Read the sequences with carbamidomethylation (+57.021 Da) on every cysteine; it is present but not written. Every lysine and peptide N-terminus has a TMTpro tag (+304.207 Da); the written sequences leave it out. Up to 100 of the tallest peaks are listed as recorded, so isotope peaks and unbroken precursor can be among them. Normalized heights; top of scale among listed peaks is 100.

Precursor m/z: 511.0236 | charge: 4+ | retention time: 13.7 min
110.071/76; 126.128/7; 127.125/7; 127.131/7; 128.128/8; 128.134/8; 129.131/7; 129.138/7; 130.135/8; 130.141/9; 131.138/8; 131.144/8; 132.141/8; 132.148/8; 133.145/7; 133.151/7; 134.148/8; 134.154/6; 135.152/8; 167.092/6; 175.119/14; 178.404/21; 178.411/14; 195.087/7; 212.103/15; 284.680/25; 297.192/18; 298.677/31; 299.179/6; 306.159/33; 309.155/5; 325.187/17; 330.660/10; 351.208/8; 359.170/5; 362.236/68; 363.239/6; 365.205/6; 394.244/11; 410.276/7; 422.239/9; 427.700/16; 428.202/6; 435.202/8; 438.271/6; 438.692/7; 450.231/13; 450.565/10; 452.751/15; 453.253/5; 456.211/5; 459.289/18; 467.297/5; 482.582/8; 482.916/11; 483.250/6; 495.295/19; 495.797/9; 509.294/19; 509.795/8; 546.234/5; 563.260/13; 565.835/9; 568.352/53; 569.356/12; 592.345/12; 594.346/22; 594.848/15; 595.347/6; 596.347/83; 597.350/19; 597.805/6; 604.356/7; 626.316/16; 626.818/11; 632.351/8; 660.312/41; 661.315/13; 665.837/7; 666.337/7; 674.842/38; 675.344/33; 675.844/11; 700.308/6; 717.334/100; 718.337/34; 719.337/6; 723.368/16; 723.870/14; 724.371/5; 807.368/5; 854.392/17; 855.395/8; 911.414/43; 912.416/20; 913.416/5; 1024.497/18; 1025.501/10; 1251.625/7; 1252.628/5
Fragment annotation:
m/z 175.119: y1 +R
m/z 306.159: y2 +M
m/z 435.202: y3 +E
m/z 563.260: y4 +Q
m/z 660.312: y5 +P
m/z 330.660: y5++
m/z 717.334: y6 +G
m/z 359.170: y6++
m/z 854.392: y7 +H
m/z 427.700: y7++
m/z 911.414: y8 +G
m/z 456.211: y8++
m/z 1024.497: y9 +L
m/z 597.805: y11++ +GL
m/z 1251.625: y12 +G
m/z 626.316: y12++
m/z 674.842: y13++ +P
m/z 450.231: y13+++
m/z 723.368: y14++ +P
m/z 482.582: y14+++
m/z 362.236: b1 +G
m/z 459.289: b2 +P
m/z 596.347: b3 +H
m/z 298.677: b3++
m/z 452.751: b7++
m/z 509.294: b8++ +L
m/z 565.835: b9++ +L
m/z 594.346: b10++ +G
m/z 546.234: y4-NH3
m/z 700.308: y6-NH3
m/z 665.837: y13-H2O++
m/z 568.352: a3
m/z 167.092: internal GH-CO
m/z 195.087: internal GH
m/z 212.103: internal PGG
m/z 309.155: internal PPGG
m/z 325.187: internal PGGL
m/z 422.239: internal PPGGL
m/z 438.271: internal PGGLL
m/z 495.295: internal PGGLLG
m/z 110.071: imm. H
m/z 126.128: reporter
m/z 127.125: reporter
m/z 127.131: reporter
m/z 128.128: reporter
m/z 128.134: reporter
m/z 129.131: reporter
m/z 129.138: reporter
m/z 130.135: reporter
m/z 130.141: reporter
m/z 131.138: reporter
m/z 131.144: reporter
m/z 132.141: reporter
m/z 132.148: reporter
m/z 133.145: reporter
m/z 133.151: reporter
m/z 134.148: reporter
m/z 134.154: reporter
m/z 135.152: reporter
m/z 299.179: b3++ M+1
m/z 363.239: b1 M+1
m/z 428.202: y7++ M+1
m/z 450.565: y13+++ M+1
m/z 453.253: b7++ M+1
m/z 482.916: y14+++ M+1
m/z 483.250: y14+++ M+2
m/z 509.795: b8++ M+1
m/z 569.356: a3 M+1
m/z 594.848: b10++ M+1
m/z 595.347: b10++ M+2
m/z 597.350: b3 M+1
m/z 626.818: y12++ M+1
m/z 661.315: y5 M+1
m/z 666.337: y13-H2O++ M+1
m/z 675.344: y13++ M+1
m/z 675.844: y13++ M+2
m/z 718.337: y6 M+1
m/z 719.337: y6 M+2
m/z 723.870: y14++ M+1
m/z 724.371: y14++ M+2
m/z 855.395: y7 M+1
m/z 912.416: y8 M+1
m/z 913.416: y8 M+2
m/z 1025.501: y9 M+1
m/z 1252.628: y12 M+1
Assignment: GPHPPGGLLGHGPQEMR, 0.99
Mods: only the fixed ones; Bond coverage: 16 of 16; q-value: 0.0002; From protein: pre-mRNA 3' end processing protein WDR33 (WDR33, Q9C0J8); Location: 812-828; Order not shown by the fragments: none

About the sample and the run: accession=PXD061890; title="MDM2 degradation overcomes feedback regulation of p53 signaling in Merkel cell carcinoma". Sample species: Homo sapiens. Proteins were subjected to digestion with trypsin. Fragment spectra were generated by HCD and measured on Orbitrap Fusion Lumos.